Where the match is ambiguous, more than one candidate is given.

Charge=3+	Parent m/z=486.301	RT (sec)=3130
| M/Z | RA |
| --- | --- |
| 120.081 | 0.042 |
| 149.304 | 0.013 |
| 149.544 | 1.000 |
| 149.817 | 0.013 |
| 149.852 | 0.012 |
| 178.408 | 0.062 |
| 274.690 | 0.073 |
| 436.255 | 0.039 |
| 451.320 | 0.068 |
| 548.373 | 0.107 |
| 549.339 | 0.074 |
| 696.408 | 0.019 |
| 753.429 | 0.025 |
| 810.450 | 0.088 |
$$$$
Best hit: [+304.2071]-MLFGGVPK[+304.2071] (almost certain)
Molecular formula: C56[13C]14H115N11[15N]4O15S; Intensity explained: 33%; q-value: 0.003; Source protein: DNA replication licensing factor MCM6 (MCM6, Q14566); Residues: 371-378; Taxon: Homo sapiens; Peptide ends: one end was not made by the enzyme; Residues the ladder does not order: none
Fragment matches:
120.081 → F immonium
274.690 → y2^2
436.255 → b1
451.320 → y1
548.373 → y2
549.339 → b2
696.408 → b3
753.429 → b4
810.450 → b5

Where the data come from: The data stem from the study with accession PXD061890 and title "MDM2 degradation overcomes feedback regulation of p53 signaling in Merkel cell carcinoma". Sample organism: Homo sapiens. The sample was digested using trypsin. Data were collected with HCD fragmentation on Orbitrap Fusion Lumos.